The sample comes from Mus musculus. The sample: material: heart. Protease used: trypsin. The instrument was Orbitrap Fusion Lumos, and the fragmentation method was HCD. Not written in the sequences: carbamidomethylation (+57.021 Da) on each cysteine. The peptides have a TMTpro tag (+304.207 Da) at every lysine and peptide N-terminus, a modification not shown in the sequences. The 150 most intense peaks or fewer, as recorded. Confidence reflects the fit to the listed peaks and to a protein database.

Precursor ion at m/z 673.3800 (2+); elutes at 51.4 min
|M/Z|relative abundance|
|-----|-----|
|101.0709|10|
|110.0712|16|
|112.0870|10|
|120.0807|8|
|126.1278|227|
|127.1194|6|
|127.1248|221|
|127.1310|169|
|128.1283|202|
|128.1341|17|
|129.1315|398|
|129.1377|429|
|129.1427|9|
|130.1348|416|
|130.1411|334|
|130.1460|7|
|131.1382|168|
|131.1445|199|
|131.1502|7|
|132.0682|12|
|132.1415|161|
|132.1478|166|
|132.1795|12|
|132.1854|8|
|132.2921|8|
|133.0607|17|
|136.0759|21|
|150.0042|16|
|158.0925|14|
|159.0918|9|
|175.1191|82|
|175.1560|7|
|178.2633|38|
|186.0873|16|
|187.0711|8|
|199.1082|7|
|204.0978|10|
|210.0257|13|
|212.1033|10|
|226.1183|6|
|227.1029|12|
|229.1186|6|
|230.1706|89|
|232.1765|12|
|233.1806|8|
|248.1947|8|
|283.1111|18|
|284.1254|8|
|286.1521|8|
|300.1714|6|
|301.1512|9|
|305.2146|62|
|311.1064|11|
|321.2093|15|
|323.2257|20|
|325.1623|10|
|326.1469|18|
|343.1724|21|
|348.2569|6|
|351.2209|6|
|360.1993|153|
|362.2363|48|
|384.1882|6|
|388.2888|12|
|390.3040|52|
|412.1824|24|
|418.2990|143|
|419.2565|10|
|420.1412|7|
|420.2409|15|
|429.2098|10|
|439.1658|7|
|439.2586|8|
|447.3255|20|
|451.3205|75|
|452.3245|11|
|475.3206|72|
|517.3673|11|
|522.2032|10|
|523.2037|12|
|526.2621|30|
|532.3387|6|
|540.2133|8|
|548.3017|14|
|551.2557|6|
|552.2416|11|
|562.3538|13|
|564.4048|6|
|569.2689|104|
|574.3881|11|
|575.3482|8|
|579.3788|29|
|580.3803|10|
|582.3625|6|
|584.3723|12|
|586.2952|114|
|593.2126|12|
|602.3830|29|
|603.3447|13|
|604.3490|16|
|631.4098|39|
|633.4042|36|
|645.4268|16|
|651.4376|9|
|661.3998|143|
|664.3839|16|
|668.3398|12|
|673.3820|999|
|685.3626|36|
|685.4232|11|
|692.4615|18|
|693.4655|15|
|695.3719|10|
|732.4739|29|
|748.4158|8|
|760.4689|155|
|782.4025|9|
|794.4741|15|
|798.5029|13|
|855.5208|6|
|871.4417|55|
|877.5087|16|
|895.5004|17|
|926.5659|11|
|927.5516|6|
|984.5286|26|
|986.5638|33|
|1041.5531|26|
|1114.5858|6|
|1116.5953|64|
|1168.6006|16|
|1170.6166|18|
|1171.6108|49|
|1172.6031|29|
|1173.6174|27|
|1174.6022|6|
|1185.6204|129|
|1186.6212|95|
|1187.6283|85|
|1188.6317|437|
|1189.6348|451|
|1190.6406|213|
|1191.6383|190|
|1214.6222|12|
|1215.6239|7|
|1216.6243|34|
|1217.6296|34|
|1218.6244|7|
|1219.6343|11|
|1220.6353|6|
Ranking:
1. GLWVPEGQR (almost certain, 99%)
PTMs: only the fixed ones | Theoretical neutral mass: 1344.7475 Da | Mass error: -1.5 ppm | Protein match: Chondroitin sulfate proteoglycan 4 (Cspg4, Q8VHY0) | Location: 1717-1725 | Precursor neutral mass: 1344.745 Da
Annotated peaks: [(101.0709, "Imm-Q"), (112.0870, "Imm-R-NH3"), (126.1278, "reporter ion"), (127.1194, "reporter ion"), (127.1248, "reporter ion"), (127.1310, "reporter ion"), (128.1283, "reporter ion"), (128.1341, "reporter ion"), (129.1315, "reporter ion"), (129.1377, "reporter ion"), (129.1427, "reporter ion"), (130.1348, "reporter ion"), (130.1411, "reporter ion"), (130.1460, "reporter ion"), (131.1382, "reporter ion"), (131.1445, "reporter ion"), (131.1502, "reporter ion"), (132.1415, "reporter ion"), (132.1478, "reporter ion"), (158.0925, "y1-NH3"), (159.0918, "Imm-W"), (175.1191, "y1"), (284.1254, "internal PEG"), (286.1521, "y2-NH3"), (305.2146, "tag ion"), (343.1724, "y3-NH3"), (360.1993, "y3"), (362.2363, "b1"), (412.1824, "internal PEGQ"), (447.3255, "a2"), (475.3206, "b2"), (569.2689, "y5-NH3"), (586.2952, "y5"), (633.4042, "a3"), (661.3998, "b3"), (668.3398, "y6-NH3"), (673.3820, "precursor(2+)"), (685.3626, "y6"), (732.4739, "a4"), (760.4689, "b4"), (871.4417, "y7"), (984.5286, "y8"), (986.5638, "b6")]